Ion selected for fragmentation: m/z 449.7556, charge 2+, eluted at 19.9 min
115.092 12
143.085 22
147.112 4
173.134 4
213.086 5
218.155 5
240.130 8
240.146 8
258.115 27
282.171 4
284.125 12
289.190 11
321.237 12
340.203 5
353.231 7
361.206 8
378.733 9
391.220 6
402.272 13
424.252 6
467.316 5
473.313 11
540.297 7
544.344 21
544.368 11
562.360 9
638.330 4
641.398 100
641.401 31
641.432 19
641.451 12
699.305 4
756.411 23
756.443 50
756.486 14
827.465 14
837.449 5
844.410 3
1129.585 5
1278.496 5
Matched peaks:
147.112,y1
218.155,y2
289.190,y3
402.272,y4
473.313,y5
544.344,y6
641.398,y7
756.411,y8
827.465,y9
143.085,b2
258.115,b3
213.086,internal DP
284.125,internal ADP
424.252,internal PAALA
Proposed sequence: AADPAALAAK
Assignment confidence: 0.99
Modified residues: none | Theoretical neutral mass: 897.4920 Da | Precursor mass error: +5.2 ppm | Explained intensity: 50% | Protein's organism: Zea mays | Measured neutral mass: 897.497 Da

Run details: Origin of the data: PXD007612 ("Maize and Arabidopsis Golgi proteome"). Species listed for the study: Arabidopsis thaliana and Zea mays. Cleavage enzyme: trypsin. Mass spectrometer: TripleTOF 5600.